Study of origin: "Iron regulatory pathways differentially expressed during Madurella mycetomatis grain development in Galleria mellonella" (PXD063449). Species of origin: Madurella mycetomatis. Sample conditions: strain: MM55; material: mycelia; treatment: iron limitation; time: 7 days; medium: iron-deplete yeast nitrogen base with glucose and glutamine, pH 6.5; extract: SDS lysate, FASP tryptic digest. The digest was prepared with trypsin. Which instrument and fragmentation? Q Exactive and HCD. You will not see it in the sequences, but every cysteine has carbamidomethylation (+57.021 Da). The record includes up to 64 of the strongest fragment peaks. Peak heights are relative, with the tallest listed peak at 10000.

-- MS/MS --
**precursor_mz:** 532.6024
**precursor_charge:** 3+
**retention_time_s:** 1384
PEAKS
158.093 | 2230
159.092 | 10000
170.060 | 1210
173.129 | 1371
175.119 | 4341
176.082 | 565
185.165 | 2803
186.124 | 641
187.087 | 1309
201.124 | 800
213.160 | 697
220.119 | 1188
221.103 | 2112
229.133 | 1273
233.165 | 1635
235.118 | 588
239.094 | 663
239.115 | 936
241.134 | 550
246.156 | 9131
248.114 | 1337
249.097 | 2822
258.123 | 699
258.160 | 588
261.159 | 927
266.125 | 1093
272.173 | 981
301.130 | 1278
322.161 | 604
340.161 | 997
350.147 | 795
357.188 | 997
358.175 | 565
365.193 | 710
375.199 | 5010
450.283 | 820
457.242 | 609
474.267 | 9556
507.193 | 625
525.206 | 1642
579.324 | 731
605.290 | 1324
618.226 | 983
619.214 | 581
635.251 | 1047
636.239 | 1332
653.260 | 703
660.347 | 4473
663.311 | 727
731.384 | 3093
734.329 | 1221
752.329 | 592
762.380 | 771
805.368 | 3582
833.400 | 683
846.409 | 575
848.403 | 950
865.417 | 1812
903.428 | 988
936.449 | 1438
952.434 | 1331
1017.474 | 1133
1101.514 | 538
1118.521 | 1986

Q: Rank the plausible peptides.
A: IVQHTNGDAWVEAR (99%)

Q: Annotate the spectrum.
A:
ion	m/z
y1-NH3	158.093
imm. W	159.092
y1	175.119
a2	185.165
b2	213.160
internal HT-H2O	221.103
y2-NH3	229.133
internal HT	239.115
y2	246.156
internal AW	258.123
internal QH	266.125
y5-NH3(2+)	322.161
y3-H2O	357.188
y3-NH3	358.175
internal VQH	365.193
y3	375.199
y4-NH3	457.242
y4	474.267
b5	579.324
y5	660.347
y6	731.384
y7	846.409
b8	865.417
y8	903.428
b9	936.449
y9	1017.474
y10	1118.521

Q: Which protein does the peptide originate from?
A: Iron-sulfur cluster biogenesis chaperone, mitochondrial (MMYC01_204400, A0A175WA11), residues 135 to 148.

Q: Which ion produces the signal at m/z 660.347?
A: The peak at m/z 660.347 comes from y5, that is, the last 5 residues (WVEAR), charge 1+.

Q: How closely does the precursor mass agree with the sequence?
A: The error is +0.1 ppm relative to the theoretical m/z of 532.6023.

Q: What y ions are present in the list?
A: y1, y2, y3, y4, y5, y6, y7, y8, y9 and y10.